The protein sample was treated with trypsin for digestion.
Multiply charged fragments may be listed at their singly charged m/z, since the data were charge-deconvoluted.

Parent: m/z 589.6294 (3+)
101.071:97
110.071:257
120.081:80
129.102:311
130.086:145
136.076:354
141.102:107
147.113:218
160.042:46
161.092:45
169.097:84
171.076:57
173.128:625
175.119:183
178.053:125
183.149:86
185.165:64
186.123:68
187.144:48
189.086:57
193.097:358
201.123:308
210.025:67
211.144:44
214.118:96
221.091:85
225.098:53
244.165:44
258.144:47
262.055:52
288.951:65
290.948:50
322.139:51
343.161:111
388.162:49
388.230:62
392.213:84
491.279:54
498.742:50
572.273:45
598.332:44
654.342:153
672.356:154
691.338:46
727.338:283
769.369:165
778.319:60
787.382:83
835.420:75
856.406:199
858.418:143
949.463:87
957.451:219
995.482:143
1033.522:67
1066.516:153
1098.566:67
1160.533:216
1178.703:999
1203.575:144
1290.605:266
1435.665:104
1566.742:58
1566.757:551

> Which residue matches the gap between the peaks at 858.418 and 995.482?
It works out to 137.064, which fits histidine (H) (residue mass 137.059).

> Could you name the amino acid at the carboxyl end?
Arginine (R)

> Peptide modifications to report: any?
Modifications to report: none.

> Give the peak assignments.
- 175.119: y1
- 388.230: y4
- 672.356: y6
- 787.382: y7
- 858.418: y8
- 995.482: y9
- 1066.516: y10
- 1203.575: y11
- 1290.605: y12
- 727.338: y13++
- 1566.757: y14
- 201.123: b2
- 769.369: y7-H2O
- 1435.665: y13-H2O
- 173.128: a2
- 214.118: internal GGV
- 225.098: internal SH
- 388.162: internal YSH
- 110.071: immonium H
- 120.081: immonium F
- 136.076: immonium Y

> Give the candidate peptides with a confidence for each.
TVIYSHAHADHFGGVR 0.99

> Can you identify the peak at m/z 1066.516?
Peak at m/z 1066.516, assigned y10: the last 10 residues (AHADHFGGVR), charge 1+.